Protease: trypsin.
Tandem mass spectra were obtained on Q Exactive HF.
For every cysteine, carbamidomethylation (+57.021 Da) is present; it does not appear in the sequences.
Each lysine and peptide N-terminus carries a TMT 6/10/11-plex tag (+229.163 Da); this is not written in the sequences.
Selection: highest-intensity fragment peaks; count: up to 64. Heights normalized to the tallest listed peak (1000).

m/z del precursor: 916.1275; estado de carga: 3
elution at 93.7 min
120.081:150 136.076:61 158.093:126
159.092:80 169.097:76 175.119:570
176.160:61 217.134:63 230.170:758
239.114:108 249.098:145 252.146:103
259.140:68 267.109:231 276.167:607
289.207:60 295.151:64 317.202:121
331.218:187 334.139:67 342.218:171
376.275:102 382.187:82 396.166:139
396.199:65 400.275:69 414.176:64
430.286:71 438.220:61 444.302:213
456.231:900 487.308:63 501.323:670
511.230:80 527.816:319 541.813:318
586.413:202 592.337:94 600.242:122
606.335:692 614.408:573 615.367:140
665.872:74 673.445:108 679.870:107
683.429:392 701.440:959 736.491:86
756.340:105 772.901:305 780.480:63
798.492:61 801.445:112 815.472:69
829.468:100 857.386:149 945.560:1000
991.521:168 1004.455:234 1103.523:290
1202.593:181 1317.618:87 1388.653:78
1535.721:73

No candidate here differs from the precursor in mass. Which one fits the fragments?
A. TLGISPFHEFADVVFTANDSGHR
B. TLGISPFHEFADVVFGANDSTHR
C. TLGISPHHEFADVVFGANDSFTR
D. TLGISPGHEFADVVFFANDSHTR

Choice A, TLGISPFHEFADVVFTANDSGHR. The matched b and y ions number 21 for A, 19 for B, 8 for C and 8 for D.

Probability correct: 99%
Annotation:
- 945.560: b7
- 701.440: b5
- 456.231: y4
- 230.170: tag ion
- 606.335: b9++
- 501.323: b3
- 614.408: b4
- 175.119: y1
- 683.429: b5-H2O
- 541.813: b8++
- 772.901: b12++
- 1103.523: y10
- 1004.455: y9
- 267.109: int HE
- 444.302: b2
- 586.413: a4
- 331.218: b1
- 1202.593: y11
- 120.081: Imm-F
- 857.386: y8
- 249.098: int HE-H2O
- 396.166: int FHE-H2O
- 158.093: y1-NH3
- 239.114: int HE-CO
- 673.445: a5
- 679.870: b10++
- 756.340: y7
- 1317.618: y12
- 382.187: int PFH
- 511.230: int PFHE
- 1388.653: y13
- 1535.721: y14
- 334.139: int FAD
- 414.176: int FHE
- 295.151: y2-NH3
- 780.480: b6-H2O
- 438.220: y4-H2O
- 798.492: b6
Probable co-eluting peptide: SLGQWLQEEKVPAIYGVDTR (3+), giving y2 276.167, b2 430.286, b3 487.308, b4 615.367, b5 801.445, y9 991.521